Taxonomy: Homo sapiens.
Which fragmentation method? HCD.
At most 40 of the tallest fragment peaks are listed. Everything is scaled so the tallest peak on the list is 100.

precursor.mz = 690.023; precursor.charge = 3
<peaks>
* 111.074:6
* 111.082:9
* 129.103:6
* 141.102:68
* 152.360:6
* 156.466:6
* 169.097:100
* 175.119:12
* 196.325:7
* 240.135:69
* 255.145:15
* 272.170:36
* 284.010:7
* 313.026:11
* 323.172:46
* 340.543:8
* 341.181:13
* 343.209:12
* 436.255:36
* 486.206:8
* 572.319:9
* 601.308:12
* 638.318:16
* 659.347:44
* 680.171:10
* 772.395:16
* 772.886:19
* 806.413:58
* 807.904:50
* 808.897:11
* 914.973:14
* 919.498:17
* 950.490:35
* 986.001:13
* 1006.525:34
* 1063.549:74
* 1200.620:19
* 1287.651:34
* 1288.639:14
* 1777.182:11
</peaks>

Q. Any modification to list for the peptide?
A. None.

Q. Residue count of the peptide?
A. It has 22 residues.

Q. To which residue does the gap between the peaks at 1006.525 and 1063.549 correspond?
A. Gap of 57.024 observed, consistent with residue mass 57.021 for glycine (G).

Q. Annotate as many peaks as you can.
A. 175.119 -> y1+ +R, 272.170 -> y2+ +P, 343.209 -> y3+ +A, 572.319 -> y6+ +GTA, 659.347 -> y7+ +S, 806.413 -> y8+ +F, 919.498 -> y9+ +I, 1006.525 -> y10+ +S, 1063.549 -> y11+ +G, 1200.620 -> y12+ +H, 1287.651 -> y13+ +S, 772.395 -> y16++ +GAQ, 807.904 -> y17++ +A, 914.973 -> y19++ +TL, 950.490 -> y20++ +A, 986.001 -> y21++ +A, 169.097 -> b2+ +PA, 240.135 -> b3+ +A, 341.181 -> b4+ +T, 255.145 -> y2-NH3+, 323.172 -> b4-H2O+, 436.255 -> b5-H2O+, 141.102 -> a2+

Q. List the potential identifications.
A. PAATLAGAQSHGSIFSGTAAPR
Reliability: 99%

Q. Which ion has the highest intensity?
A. m/z 169.097 is labelled b2+, which refers to the first 2 residues (PA), charge 1+.

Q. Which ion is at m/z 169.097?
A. m/z 169.097 is assigned as b2+, that is, the first 2 residues (PA), charge 1+.